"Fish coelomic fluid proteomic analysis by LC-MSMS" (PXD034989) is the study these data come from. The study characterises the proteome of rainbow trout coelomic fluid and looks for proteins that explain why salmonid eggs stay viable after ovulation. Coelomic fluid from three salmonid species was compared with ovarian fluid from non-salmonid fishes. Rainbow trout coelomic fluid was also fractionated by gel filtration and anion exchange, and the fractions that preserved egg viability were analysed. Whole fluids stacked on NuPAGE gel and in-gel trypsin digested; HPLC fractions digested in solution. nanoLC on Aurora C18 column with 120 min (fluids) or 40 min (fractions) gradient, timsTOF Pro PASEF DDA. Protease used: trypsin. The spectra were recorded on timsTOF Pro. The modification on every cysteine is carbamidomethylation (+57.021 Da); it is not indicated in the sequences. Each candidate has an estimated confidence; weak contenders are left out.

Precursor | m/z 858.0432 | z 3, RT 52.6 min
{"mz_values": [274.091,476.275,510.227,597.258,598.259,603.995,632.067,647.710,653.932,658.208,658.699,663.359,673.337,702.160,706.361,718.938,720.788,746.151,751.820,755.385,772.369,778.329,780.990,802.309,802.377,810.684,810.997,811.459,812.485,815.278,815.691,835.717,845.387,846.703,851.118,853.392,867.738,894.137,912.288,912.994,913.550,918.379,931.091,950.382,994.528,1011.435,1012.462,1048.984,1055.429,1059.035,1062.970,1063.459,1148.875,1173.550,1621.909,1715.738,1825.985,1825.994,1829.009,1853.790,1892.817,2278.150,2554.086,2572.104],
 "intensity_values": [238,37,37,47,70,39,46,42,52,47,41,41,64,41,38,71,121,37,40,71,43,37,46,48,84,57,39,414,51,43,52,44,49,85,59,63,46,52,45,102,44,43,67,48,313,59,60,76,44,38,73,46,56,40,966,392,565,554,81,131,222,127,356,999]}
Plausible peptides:
- EAYNAGIHYIGGCCGFEPYHTR, 90%
PTMs: only the fixed ones | Chemical formula: C113H158N32O34S2 | Cleavages seen: 6 of 21 | Measured neutral mass: 2571.108 Da | Order not shown by the fragments: E1-A5, G6-I7, H8-Y9, G11-F16, P18-R22
What each peak is: 510.227 = b9^2+ | 673.337 = y5 | 720.788 = y12^2+ | 802.377 = y6 | 918.379 = y15-H2O^2+ | 950.382 = b17^2+ | 1012.462 = y17^2+ | 1853.790 = y15 | 2572.104 = precursor